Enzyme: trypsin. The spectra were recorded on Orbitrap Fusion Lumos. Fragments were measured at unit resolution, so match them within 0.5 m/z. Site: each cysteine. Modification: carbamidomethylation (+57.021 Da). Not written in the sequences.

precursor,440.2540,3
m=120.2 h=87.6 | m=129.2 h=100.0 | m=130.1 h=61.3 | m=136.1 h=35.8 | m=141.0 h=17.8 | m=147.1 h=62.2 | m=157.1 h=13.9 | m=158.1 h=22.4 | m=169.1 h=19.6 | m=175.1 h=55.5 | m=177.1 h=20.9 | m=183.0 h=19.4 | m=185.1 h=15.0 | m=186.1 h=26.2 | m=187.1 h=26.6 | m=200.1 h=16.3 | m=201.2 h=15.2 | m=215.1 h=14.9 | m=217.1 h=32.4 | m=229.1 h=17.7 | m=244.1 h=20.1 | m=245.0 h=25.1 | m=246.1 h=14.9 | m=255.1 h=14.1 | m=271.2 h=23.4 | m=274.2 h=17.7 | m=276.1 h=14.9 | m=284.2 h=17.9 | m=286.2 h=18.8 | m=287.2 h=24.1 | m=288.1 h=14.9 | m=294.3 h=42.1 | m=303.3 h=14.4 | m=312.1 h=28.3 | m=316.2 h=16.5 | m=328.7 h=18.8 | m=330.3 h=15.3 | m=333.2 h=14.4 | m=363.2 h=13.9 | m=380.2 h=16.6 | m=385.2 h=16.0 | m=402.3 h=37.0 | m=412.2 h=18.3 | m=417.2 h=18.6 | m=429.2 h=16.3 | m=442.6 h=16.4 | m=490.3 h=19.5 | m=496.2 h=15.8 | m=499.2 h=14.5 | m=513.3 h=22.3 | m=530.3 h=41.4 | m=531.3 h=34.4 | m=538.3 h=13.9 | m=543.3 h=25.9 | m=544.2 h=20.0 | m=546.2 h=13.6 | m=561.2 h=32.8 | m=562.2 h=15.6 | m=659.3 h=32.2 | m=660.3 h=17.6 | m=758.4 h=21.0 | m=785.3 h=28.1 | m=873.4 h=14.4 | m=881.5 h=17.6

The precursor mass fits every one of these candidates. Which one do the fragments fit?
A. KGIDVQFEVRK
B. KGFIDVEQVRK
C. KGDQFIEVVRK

Answer: B
Matched b and y ion counts: 7 for A, 13 for B and 8 for C.

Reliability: 0.99
Peaks accounted for: 120.2: imm F; 129.2: y1-H2O; 147.1: y1; 158.1: a2; 169.1: b2-NH3; 186.1: b2; 303.3: y2; 330.3: y5 2+; 333.2: b3; 380.2: y6 2+; 385.2: y3-NH3; 402.3: y3; 429.2: b4-NH3; 513.3: y4-NH3; 530.3: y4; 543.3: b5-H2O; 561.2: b5; 562.2: b5 isotope; 659.3: y5; 758.4: y6; 873.4: y7